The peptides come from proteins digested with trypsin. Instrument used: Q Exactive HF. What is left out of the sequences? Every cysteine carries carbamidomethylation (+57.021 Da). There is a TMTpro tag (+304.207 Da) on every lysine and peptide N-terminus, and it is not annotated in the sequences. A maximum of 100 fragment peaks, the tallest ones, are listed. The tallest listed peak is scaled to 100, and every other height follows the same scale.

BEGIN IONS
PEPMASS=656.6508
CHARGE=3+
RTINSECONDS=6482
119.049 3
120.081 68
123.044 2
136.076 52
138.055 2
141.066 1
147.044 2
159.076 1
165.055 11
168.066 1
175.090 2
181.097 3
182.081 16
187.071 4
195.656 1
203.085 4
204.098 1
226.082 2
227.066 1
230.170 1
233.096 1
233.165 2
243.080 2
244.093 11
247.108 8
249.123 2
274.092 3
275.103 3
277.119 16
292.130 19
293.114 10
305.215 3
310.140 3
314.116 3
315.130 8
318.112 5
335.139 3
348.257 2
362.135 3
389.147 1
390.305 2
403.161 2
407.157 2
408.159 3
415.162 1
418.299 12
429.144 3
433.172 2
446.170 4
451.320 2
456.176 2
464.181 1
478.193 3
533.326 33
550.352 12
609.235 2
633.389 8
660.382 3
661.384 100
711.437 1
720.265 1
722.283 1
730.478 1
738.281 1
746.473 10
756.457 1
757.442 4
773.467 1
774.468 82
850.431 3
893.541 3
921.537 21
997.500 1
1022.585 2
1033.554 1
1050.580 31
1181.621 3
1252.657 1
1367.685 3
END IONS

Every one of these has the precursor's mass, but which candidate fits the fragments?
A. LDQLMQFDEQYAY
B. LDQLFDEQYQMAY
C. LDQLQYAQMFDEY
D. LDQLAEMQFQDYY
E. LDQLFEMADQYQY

The answer is LDQLFEMADQYQY, option E.

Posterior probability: 0.99
Fragment annotation:
- 120.081: Imm-F
- 136.076: Imm-Y
- 159.076: internal-AD-CO
- 175.090: internal-MA-CO
- 182.081: y1
- 187.071: internal-AD
- 203.085: internal-MA
- 244.093: internal-DQ
- 249.123: internal-FE-CO
- 277.119: internal-FE
- 292.130: y2-H2O
- 293.114: y2-NH3
- 305.215: tag ion
- 310.140: y2
- 315.130: internal-ADQ
- 318.112: internal-MAD
- 390.305: a1
- 407.157: internal-DQY
- 408.159: internal-FEM
- 418.299: b1
- 446.170: internal-MADQ
- 456.176: y3-NH3
- 478.193: internal-ADQY
- 533.326: b2
- 633.389: a3
- 661.384: b3
- 746.473: a4
- 756.457: b4-H2O
- 757.442: b4-NH3
- 774.468: b4
- 893.541: a5
- 921.537: b5
- 1022.585: a6
- 1033.554: b6-NH3
- 1050.580: b6
- 1181.621: b7
- 1252.657: b8
- 1367.685: b9